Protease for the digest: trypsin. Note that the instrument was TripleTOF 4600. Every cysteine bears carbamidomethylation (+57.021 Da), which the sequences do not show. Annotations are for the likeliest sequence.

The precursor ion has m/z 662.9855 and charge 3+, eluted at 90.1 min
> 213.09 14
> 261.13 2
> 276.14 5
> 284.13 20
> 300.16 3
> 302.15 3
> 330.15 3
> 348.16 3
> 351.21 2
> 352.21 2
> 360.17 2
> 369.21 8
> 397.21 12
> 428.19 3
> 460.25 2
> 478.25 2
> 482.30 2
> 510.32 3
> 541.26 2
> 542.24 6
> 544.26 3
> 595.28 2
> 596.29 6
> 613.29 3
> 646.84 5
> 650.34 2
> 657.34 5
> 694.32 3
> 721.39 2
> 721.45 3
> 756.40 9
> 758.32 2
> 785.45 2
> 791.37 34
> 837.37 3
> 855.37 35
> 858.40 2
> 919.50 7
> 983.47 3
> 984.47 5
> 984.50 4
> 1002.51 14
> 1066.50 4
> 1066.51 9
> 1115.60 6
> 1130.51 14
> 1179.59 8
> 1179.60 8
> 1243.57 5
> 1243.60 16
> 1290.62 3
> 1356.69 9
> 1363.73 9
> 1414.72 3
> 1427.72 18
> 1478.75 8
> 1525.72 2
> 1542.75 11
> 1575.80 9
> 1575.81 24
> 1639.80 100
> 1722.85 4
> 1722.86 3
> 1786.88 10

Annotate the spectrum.
542.24 -> y4; 758.32 -> y6 +SE; 855.37 -> y7 +P; 428.19 -> y7++; 983.47 -> y8 +K; 1130.51 -> y9 +M[+15.9949]; 1243.57 -> y10 +I; 1356.69 -> y11 +I; 1427.72 -> y12 +A; 1542.75 -> y13 +D; 1639.80 -> y14 +P; 1786.88 -> y15 +F; 596.29 -> y15+++; 348.16 -> b3 +EAF; 478.25 -> y4-CH4SO; 694.32 -> y6-CH4SO; 791.37 -> y7-CH4SO; 837.37 -> y7-H2O; 1066.51 -> y9-CH4SO; 1179.59 -> y10-CH4SO; 613.29 -> y10-H2O++; 1478.75 -> y13-CH4SO; 1525.72 -> y13-NH3; 1575.80 -> y14-CH4SO; 330.15 -> b3-H2O; 213.09 -> PD internal; 261.13 -> IM[+15.9949] internal; 276.14 -> M[+15.9949]K internal; 284.13 -> PDA internal; 300.16 -> DAI internal

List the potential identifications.
  EAFPDAIIM[+15.9949]KPSEM[+15.9949]YGR, 99%